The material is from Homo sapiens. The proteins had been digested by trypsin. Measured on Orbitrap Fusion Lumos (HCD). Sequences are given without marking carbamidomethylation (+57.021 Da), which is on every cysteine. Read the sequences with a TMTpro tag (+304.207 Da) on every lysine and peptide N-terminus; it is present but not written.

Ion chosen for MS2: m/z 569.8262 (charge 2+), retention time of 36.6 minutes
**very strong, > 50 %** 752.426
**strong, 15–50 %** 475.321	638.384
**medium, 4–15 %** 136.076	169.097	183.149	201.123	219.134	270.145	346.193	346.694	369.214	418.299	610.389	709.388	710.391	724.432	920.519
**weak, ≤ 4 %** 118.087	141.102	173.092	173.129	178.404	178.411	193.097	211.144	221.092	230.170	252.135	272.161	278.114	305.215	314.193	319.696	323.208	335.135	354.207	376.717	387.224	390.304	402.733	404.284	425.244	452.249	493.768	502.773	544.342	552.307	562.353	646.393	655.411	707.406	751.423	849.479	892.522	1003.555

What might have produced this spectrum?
{"IGYNPATV": 0.99}

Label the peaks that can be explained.
118.087 is y1, 219.134 is y2, 387.224 is y4, 418.299 is b1, 475.321 is b2, 638.384 is b3, 752.426 is b4, 849.479 is b5, 920.519 is b6, 201.123 is y2-H2O, 272.161 is y3-H2O, 369.214 is y4-H2O, 1003.555 is b7-H2O, 390.304 is a1, 610.389 is a3, 724.432 is a4, 892.522 is a6, 141.102 is internal-PA-CO, 169.097 is internal-PA, 173.092 is internal-AT, 193.097 is internal-GY-CO, 221.092 is internal-GY, 252.135 is internal-PAT-H2O, 270.145 is internal-PAT, 278.114 is internal-YN, 335.135 is internal-GYN, 136.076 is imm. Y, 305.215 is cleaved tag